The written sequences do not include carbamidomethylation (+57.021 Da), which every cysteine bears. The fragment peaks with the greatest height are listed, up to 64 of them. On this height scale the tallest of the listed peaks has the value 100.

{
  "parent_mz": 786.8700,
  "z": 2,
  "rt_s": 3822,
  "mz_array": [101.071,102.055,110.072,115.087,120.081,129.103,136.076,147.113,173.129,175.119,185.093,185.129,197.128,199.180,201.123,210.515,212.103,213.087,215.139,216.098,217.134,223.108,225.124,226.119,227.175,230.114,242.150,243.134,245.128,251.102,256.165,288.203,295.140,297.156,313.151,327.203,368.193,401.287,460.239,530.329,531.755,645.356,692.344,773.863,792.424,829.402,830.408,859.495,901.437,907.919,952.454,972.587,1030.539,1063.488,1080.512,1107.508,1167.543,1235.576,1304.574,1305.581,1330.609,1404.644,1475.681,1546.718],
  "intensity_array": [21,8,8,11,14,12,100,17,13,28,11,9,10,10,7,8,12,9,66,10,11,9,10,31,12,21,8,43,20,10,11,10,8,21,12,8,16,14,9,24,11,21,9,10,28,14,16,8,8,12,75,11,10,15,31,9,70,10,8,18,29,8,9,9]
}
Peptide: ELYSQCFDEIIR [uncertain, 50%]; alternatively ELYSQCFDELIR [uncertain, 50%]
I/L variants: identical fragment masses.
Measured neutral mass: 1571.725 Da
Fragment ions (top candidate): immonium Q 101.07, a1 102.06, immonium F 120.08, immonium Y 136.08, y1 175.12, II-CO internal 199.18, a2 215.14, SQ internal 216.10, YS-CO internal 223.11, b2-H2O 225.12, II internal 227.18, b2 243.13, YS internal 251.10, y2 288.20, y3 401.29, y4 530.33, y8-H2O++ 531.76, y5 645.36, y6 792.42, y7 952.45, y8-NH3 1063.49, y8 1080.51, y9 1167.54, y10 1330.61

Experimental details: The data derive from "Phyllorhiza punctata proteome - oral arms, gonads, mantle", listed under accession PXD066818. Conditions of this sample: organism: Phyllorhiza punctata; material: gonads; setting: aquarium-maintained adults. For digestion, trypsin was used. Data acquired on Q Exactive HF.